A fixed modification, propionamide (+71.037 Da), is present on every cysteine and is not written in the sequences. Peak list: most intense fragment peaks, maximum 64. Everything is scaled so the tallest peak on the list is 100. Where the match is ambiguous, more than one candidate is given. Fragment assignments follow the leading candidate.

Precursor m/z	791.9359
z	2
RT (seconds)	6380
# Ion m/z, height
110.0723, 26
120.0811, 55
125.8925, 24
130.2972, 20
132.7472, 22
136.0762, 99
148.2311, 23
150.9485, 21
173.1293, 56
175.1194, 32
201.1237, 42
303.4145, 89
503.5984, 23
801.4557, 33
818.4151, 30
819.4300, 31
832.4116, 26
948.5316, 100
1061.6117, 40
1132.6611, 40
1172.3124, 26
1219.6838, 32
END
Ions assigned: 175.1194 = y1 +R, 801.4557 = y6, 948.5316 = y7 +F, 1061.6117 = y8 +L, 1132.6611 = y9 +A, 1219.6838 = y10 +S, 201.1237 = b2 +SL, 173.1293 = a2, 120.0811 = imm F, 136.0762 = imm Y
Best candidate: SLYSALFDWIVLR (99%)
Mods: none
Molecular formula: C77H115N17O19
Error: +1.1 ppm
Intensity explained: 59%
Cleavages seen: 7 of 12
Protein match: Unconventional myosin-IXb (MYO9B, Q13459)
Organism: Homo sapiens
Precursor neutral mass: 1581.857 Da
Residues the ladder does not order: S1-L2, D8-L12

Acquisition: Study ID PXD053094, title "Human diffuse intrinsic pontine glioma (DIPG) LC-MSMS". The sample was prepared from Homo sapiens. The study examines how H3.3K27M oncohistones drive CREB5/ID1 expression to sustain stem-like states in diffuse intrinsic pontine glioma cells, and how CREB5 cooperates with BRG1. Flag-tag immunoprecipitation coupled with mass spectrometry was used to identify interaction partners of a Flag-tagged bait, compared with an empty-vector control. Sample details: material: anti-Flag immunoprecipitate from whole-cell lysate; extract: Flag affinity pull-down, SDS-PAGE gel bands. Proteins were cut into peptides with trypsin. Acquisition details: instrument Q Exactive HF, fragmentation HCD.